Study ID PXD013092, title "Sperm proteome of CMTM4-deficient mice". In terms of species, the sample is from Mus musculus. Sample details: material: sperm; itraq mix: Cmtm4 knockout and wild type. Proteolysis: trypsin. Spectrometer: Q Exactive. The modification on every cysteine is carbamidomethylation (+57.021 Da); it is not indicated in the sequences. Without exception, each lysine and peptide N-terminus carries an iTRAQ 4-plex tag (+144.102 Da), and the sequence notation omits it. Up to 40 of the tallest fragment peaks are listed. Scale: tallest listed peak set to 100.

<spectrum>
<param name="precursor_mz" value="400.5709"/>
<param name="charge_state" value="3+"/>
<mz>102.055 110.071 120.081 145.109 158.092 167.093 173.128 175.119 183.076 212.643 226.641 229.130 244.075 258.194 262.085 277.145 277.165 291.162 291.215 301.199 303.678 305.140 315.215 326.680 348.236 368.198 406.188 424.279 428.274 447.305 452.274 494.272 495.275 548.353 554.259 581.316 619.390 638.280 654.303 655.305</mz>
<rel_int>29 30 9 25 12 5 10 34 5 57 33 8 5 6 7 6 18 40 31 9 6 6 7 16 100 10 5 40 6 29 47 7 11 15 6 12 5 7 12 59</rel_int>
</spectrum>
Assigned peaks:
y1 +K 291.22
y2 +G 348.24
y3 +V 447.31
y4 +T 548.35
y5 +A 619.39
b1 +L 258.19
b2 +G 315.22
b3 +H 452.27
b3^2+ 226.64
b4 +E 581.32
b4^2+ 291.16
b5^2+ +A 326.68
b6-H2O^2+ 368.20
a3 424.28
immonium E 102.06
immonium H 110.07
tag ion 145.11
Likeliest peptide: LGHEATVGK (99%)
PTMs: only the fixed ones
Monoisotopic mass: 1198.6914 Da
Precursor mass error: -0.4 ppm
Backbone bonds with an ion: 8 of 8
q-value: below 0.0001
Source protein: ATP-citrate synthase (Acly, Q91V92)
Organism: Mus musculus
Measured neutral mass: 1198.691 Da